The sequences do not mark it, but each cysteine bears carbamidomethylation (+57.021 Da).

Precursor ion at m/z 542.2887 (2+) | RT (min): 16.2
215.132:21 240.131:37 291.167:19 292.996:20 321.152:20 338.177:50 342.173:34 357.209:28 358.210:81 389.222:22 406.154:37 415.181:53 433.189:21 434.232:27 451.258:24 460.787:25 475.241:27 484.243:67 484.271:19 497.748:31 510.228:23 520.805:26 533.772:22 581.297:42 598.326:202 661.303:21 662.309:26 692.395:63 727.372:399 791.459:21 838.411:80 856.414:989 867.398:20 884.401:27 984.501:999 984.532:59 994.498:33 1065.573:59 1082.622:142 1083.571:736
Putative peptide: VKEEFLYR
Match confidence: very high
Mods: none
Calculated monoisotopic mass: 1082.5760 Da
Precursor error: -12.2 ppm
Cleavages seen: 6 of 7
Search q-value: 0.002
Explained peaks:
215.132 21 ?
240.131 37 ?
291.167 19 ?
292.996 20 ?
321.152 20 y2-17
338.177 50 y2
342.173 34 ?
357.209 28 b3
358.210 81 ?
389.222 22 ?
406.154 37 int(EEF)
415.181 53 ?
433.189 21 ?
434.232 27 y3-17
451.258 24 y3
460.787 25 ?
475.241 27 ?
484.243 67 y7-17^2
484.271 19 ?
497.748 31 ?
510.228 23 ?
520.805 26 ?
533.772 22 prec-17^2
581.297 42 y4-17
598.326 202 y4
661.303 21 ?
662.309 26 ?
692.395 63 ?
727.372 399 y5
791.459 21 ?
838.411 80 y6-18
856.414 989 y6
867.398 20 ?
884.401 27 ?
984.501 999 y7
984.532 59 ?
994.498 33 ?
1065.573 59 ?
1082.622 142 ?
1083.571 736 prec

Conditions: The proteins underwent trypsin digestion.